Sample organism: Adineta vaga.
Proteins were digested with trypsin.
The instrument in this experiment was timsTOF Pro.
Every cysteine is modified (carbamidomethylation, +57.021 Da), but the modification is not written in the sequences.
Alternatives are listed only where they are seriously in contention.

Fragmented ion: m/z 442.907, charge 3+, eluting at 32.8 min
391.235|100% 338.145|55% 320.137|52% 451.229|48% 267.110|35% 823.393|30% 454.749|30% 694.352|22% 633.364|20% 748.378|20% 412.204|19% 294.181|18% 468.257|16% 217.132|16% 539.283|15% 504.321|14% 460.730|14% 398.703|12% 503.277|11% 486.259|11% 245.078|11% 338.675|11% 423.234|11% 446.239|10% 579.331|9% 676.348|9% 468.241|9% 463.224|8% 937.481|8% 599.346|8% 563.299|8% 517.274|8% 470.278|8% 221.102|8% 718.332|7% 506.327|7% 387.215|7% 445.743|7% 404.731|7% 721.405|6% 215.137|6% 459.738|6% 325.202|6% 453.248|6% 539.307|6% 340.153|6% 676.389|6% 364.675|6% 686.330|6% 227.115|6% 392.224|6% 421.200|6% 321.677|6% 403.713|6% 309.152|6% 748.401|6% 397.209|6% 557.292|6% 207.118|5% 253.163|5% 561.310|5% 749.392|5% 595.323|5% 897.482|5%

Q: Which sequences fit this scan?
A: HEALKDEIPFK
Conf.: 99%

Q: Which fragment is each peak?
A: 294.181: y2; 391.235: y3; 504.321: y4; 633.364: y5; 748.378: y6; 595.323: y10 2+; 267.110: b2; 338.145: b3; 451.229: b4; 579.331: b5; 694.352: b6; 823.393: b7; 412.204: b7 2+; 517.274: b9 2+; 320.137: b3-H2O; 561.310: b5-H2O; 676.348: b6-H2O; 338.675: b6-H2O 2+; 459.738: b8-H2O 2+; 423.234: a4; 245.078: internal-DE; 486.259: internal-LKDE